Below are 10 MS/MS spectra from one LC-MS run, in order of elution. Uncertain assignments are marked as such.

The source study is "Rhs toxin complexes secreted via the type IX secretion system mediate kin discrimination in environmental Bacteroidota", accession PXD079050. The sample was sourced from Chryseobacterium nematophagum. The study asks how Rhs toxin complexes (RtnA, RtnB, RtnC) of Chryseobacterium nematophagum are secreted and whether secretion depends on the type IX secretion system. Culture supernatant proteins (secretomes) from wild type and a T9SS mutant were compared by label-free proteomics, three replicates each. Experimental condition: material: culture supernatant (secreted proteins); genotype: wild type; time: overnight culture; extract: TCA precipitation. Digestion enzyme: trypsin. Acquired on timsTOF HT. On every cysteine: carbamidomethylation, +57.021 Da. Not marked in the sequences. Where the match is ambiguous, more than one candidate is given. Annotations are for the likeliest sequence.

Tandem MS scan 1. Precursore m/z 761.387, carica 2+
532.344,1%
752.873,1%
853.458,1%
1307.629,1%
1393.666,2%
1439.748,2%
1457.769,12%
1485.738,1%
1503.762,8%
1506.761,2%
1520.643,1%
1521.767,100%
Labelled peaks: 532.344 [y5], 1393.666 [y12], 752.873 [parent-NH3 2+], 1521.767 [parent]
Suggested sequence: KSTFTM[+15.9949]YDLSGKK
P(correct): 0.60
Other contenders: none of these, probability 0.40

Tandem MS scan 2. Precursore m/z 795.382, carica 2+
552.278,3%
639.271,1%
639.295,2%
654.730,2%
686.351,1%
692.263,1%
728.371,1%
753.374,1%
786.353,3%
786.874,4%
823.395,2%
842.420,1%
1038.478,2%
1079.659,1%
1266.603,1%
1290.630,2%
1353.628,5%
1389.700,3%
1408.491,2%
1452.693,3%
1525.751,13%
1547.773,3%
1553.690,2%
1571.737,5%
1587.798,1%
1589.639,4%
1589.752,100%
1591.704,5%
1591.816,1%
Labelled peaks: 753.374 [y7], 1038.478 [y10], 1266.603 [y12], 1353.628 [y13], 1452.693 [y14], 552.278 [b5], 786.874 [parent-NH3 2+], 1589.752 [parent]
Suggested sequence: HVSLDGNNLGFM[+15.9949]GGR
P(correct): 0.90

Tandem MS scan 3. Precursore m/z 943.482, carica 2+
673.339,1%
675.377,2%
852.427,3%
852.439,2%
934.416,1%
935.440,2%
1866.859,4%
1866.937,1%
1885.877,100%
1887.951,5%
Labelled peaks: 852.427 [y8], 673.339 [b6]
Suggested sequence: GMKDQIFTIPLSHGEGR
P(correct): 0.60
Other contenders: none of these, probability 0.40

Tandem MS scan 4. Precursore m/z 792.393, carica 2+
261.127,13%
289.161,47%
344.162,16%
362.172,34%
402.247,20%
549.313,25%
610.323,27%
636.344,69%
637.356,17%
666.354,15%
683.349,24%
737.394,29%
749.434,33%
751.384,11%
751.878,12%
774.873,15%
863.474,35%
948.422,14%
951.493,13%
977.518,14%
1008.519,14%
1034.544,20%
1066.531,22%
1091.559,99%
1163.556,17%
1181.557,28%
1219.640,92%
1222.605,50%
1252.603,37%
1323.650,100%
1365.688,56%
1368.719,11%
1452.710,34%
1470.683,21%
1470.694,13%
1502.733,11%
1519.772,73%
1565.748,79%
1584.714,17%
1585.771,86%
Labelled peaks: 289.161 [y3], 402.247 [y4], 549.313 [y5], 636.344 [y6], 749.434 [y7], 863.474 [y8], 977.518 [y9], 1034.544 [y10], 1091.559 [y11], 1222.605 [y12], 1323.650 [y13], 1470.683 [y14], 261.127 [b2], 362.172 [b3], 948.422 [b9], 344.162 [b3-H2O]
Suggested sequence: LM[+15.9949]TMGGNNLSFIGGR
P(correct): 0.99
Likely interfering peptide: MSLADDEGKYWLR, charge 2, m/z 792.38; its peaks: 1066.531 [y8], 1181.557 [y9], 1252.603 [y10], 1365.688 [y11], 1452.710 [y12]

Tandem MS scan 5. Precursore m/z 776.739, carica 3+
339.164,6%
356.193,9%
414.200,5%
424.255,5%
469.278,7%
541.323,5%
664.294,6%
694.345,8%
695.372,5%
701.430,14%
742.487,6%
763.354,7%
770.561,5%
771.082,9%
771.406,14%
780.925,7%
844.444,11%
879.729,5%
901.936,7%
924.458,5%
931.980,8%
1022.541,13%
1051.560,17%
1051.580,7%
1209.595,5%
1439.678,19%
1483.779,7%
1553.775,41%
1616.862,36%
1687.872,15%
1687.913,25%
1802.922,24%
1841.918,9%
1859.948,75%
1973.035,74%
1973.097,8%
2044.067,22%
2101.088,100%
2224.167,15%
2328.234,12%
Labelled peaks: 701.430 [y6], 695.372 [y12 2+], 1616.862 [y15], 1687.913 [y16], 1802.922 [y17], 1859.948 [y18], 1973.035 [y19], 2044.067 [y20], 1022.541 [y20 2+], 2101.088 [y21], 356.193 [b4], 469.278 [b5], 339.164 [b4-NH3]
Suggested sequence: NLGALGDAGGITTNDEKLAQTIR
P(correct): 0.90

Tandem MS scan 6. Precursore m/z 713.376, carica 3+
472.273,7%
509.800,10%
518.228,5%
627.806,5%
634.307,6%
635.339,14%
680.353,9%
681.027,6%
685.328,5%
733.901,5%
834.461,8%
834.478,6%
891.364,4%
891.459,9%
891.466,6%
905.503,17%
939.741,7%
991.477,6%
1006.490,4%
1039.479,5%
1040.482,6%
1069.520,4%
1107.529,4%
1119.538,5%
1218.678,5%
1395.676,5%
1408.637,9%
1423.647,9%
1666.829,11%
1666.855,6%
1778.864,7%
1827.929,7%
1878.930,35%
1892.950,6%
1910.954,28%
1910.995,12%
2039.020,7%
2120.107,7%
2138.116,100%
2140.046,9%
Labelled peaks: 472.273 [y4], 635.339 [y5], 834.478 [y7], 905.503 [y8], 509.800 [y9 2+], 1218.678 [y11], 733.901 [y13 2+], 891.459 [y16 2+], 1910.954 [y17], 2039.020 [y18], 680.353 [y18 3+], 991.477 [b9], 1666.855 [b15], 1878.930 [b17], 1892.950 [y17-H2O], 2138.116 [parent]
Suggested sequence: VKENSNFTAELAAKYPDIK
P(correct): 0.99

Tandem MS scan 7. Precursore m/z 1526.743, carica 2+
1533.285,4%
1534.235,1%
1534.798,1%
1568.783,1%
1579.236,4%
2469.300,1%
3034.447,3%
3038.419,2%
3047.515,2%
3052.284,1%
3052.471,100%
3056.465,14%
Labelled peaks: 3052.471 [parent]
Suggested sequence: GFHINSSGNLNLIPGSYTEVTGGTVSMDGK
P(correct): 0.60
Other contenders: none of these, probability 0.40

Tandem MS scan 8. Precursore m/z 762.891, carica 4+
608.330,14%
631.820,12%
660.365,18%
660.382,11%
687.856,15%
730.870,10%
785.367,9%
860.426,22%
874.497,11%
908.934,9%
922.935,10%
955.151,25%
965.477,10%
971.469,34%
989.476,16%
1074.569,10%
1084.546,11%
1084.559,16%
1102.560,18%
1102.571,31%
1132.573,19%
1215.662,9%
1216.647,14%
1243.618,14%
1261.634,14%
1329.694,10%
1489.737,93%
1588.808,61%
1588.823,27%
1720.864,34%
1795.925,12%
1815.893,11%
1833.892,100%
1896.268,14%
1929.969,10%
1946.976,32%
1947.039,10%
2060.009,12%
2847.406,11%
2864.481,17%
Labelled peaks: 660.365 [y5], 874.497 [y7], 1132.573 [y9], 1261.634 [y10], 687.856 [y11 2+], 1489.737 [y12], 1588.808 [y13], 860.426 [y14 2+], 1833.892 [y15], 1946.976 [y16], 989.476 [b9], 1102.560 [b10], 1215.662 [b11], 608.330 [b11 2+], 1329.694 [b12], 730.870 [b13 2+], 1243.618 [y10-H2O], 1815.893 [y15-H2O], 908.934 [y15-NH3 2+], 1929.969 [y16-NH3], 965.477 [y16-NH3 2+], 971.469 [b9-H2O], 1084.546 [b10-H2O], 1074.569 [a10]
Suggested sequence: SVLDKETESLLNMVDLEEETIEEVKR
P(correct): 0.90

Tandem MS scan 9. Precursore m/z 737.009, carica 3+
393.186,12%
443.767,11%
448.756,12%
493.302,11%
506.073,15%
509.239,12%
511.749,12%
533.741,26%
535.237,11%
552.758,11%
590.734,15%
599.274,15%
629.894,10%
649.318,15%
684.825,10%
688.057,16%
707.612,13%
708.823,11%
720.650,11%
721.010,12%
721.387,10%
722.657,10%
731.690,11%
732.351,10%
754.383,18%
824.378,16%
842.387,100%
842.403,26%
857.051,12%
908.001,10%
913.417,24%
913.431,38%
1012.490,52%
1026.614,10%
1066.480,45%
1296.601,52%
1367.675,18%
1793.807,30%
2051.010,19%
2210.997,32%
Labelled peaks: 393.186 [y7 2+], 842.387 [y8], 913.431 [y9], 1012.490 [y10], 1793.807 [y17], 1066.480 [b11], 533.741 [b11 2+], 599.274 [b12 2+], 1296.601 [b13], 824.378 [y8-H2O]
Suggested sequence: GTGTVENHGNVMVAGTSTDSFK
P(correct): 0.90

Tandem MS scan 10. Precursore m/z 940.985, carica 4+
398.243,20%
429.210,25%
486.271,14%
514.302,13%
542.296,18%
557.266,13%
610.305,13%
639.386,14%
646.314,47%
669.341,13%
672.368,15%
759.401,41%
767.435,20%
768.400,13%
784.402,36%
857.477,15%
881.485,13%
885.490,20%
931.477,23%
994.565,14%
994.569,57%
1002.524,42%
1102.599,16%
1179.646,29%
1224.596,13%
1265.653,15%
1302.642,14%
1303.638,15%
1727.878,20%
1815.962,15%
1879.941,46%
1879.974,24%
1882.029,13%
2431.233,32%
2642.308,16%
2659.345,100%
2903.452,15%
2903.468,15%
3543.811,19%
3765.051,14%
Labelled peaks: 646.314 [y7], 759.401 [y8], 1102.599 [y11], 398.243 [b4], 639.386 [b6], 767.435 [b7], 881.485 [b8], 994.569 [b9], 1179.646 [b11], 1727.878 [b15], 2431.233 [b21], 1265.653 [b22 2+], 2659.345 [b23], 2903.452 [b25], 3543.811 [b32], 2642.308 [b23-NH3], 429.210 [int SNVQ], 514.302 [int PFVLG]
Suggested sequence: VLNALQQNIANYEQQFGEIKEVEPFVLGASNVQA
P(correct): 0.90